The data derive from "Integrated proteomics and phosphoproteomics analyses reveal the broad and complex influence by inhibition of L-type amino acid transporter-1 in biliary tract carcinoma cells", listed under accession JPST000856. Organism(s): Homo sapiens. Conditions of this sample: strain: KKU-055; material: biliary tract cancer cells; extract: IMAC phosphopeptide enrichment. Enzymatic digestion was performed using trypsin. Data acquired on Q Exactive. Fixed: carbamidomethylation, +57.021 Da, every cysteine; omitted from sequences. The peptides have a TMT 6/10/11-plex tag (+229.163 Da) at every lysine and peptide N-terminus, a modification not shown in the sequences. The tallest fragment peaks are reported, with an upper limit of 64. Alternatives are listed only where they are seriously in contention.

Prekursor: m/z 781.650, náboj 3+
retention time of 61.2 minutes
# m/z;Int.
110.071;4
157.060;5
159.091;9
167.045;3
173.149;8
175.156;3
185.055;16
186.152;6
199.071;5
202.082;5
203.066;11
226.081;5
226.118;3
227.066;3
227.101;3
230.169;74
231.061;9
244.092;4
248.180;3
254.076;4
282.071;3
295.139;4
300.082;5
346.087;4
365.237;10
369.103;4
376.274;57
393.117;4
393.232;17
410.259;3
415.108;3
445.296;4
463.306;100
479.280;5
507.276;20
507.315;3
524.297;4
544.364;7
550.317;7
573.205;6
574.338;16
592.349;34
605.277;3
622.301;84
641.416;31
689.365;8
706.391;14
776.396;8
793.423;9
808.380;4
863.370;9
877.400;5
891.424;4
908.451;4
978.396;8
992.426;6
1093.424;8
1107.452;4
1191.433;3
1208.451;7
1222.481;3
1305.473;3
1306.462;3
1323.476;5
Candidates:
#1 YNDWS[Phospho]DDDDDSNESK | 99%
Modified residues: phosphorylation on S5
Elemental formula: C88[13C]8H138N21[15N]2O43P
Share of listed intensity explained: 76%
Source protein: Armadillo repeat-containing X-linked protein 3 (ARMCX3, Q9UH62)
Location: 57-71
Measured neutral mass: 2341.928 Da
Fragment ions: 159.091 [immonium W] | 185.055 [DS-H2O internal] | 202.082 [SN internal] | 203.066 [DS internal] | 226.081 [NE-H2O internal] | 230.169 [tag ion] | 231.061 [DD internal] | 244.092 [NE internal] | 346.087 [DDD internal] | 365.237 [a1] | 376.274 [y1] | 393.232 [b1] | 445.296 [y2-H2O] | 463.306 [y2] | 479.280 [a2] | 507.276 [b2] | 574.338 [y3-H2O] | 592.349 [y3] | 605.277 [b3-NH3] | 622.301 [b3] | 689.365 [y4-NH3] | 706.391 [y4] | 776.396 [y5-NH3] | 793.423 [y5] | 808.380 [b4] | 877.400 [b5-H3PO4] | 891.424 [y6-NH3] | 908.451 [y6] | 992.426 [b6-H3PO4] | 1107.452 [b7-H3PO4] | 1222.481 [b8-H3PO4]